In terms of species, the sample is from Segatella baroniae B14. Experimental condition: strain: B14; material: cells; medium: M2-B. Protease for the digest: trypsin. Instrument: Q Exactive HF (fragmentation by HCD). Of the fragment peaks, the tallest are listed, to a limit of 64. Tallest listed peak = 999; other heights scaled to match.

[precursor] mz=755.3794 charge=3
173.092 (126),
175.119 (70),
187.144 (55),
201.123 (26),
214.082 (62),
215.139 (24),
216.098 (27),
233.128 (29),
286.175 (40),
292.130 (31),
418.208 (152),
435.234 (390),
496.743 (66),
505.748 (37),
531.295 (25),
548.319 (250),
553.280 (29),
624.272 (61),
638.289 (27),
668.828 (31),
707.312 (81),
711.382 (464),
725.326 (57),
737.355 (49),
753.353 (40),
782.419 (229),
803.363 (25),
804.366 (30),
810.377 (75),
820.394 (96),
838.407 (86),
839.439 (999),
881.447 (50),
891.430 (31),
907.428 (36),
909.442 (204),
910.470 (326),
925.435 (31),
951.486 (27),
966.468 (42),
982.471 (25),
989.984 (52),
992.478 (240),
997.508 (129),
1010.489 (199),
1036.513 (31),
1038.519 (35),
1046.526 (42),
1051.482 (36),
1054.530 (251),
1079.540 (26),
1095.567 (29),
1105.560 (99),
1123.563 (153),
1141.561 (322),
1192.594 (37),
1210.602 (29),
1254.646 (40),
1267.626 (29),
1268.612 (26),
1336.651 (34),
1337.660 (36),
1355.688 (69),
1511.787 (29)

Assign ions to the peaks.
y1 = 175.12, y3 = 435.23, y4 = 548.32, y5 = 711.38, y6 = 782.42, y7 = 839.44, y8 = 910.47, y9 = 997.51, y10 = 1054.53, y11 = 1141.56, y12 = 1254.65, y13 = 1355.69, y15 = 1511.79, y19++ = 989.98, y20++ = 1046.53, b2 = 173.09, b3 = 286.18, b7 = 753.35, b8 = 810.38, b9 = 909.44, b10 = 1010.49, b10++ = 505.75, b11 = 1123.56, b12 = 1210.60, b13 = 1267.63, y3-NH3 = 418.21, y4-NH3 = 531.30, y10-H2O = 1036.51, b9-H2O = 891.43, b10-H2O = 992.48, b10-H2O++ = 496.74, b11-H2O = 1105.56, b11-H2O++ = 553.28, b12-H2O = 1192.59, b14-H2O = 1336.65, b14-H2O++ = 668.83, a9 = 881.45, internal TI-CO = 187.14, internal IS = 201.12, internal TI = 215.14, internal SQ = 216.10, internal GAY = 292.13, b14-H2O M+1 = 1337.66

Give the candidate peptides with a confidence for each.
TAISQDHGVTISGSAGAYLPYR (prob. 99%)